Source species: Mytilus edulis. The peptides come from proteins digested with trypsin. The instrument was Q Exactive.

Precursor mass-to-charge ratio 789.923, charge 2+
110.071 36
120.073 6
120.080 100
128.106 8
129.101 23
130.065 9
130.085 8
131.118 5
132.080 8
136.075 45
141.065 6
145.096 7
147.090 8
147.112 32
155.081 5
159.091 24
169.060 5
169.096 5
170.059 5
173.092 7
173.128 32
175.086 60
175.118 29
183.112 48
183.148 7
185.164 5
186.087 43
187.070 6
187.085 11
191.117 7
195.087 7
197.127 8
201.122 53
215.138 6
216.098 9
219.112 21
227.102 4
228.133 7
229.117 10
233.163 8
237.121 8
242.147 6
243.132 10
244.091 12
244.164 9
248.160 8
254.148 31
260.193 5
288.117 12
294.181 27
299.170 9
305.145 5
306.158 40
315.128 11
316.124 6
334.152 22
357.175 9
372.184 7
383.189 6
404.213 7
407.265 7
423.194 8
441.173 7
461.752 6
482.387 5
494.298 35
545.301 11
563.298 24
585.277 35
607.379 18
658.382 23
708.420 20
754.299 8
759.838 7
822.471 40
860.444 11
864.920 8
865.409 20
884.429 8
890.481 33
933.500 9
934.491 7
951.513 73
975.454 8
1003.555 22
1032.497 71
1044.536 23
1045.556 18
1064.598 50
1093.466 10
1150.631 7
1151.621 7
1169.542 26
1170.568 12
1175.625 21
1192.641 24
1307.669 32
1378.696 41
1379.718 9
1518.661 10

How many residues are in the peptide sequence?
Residues: 14.

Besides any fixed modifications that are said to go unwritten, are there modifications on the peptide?
None to report.

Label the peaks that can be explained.
147.11 is y1; 294.18 is y2; 407.27 is y3; 494.30 is y4; 607.38 is y5; 708.42 is y6; 822.47 is y7; 951.51 is y8; 1064.60 is y9; 1192.64 is y10; 1307.67 is y11; 1378.70 is y12; 201.12 is b2; 129.10 is y1-H2O; 130.09 is y1-NH3; 933.50 is y8-H2O; 934.49 is y8-NH3; 1175.63 is y10-NH3; 183.11 is b2-H2O; 254.15 is b3-H2O; 173.13 is a2; 244.16 is a3; 288.12 is internal TAD; 315.13 is internal ADQ; 357.18 is internal DQL; 120.08 is F immonium

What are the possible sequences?
VTADQLENTLSLFK [99%]

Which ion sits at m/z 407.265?
m/z 407.265: y3, the last 3 residues (LFK), charge 1+.

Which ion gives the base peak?
The annotation at m/z 120.080 is F immonium, which stands for the immonium ion of phenylalanine.

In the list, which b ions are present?
b2.

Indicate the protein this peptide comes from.
Sec1 family domain-containing protein 2 (MEDL_49949, A0A8S3U5Y7), residues 369 to 382.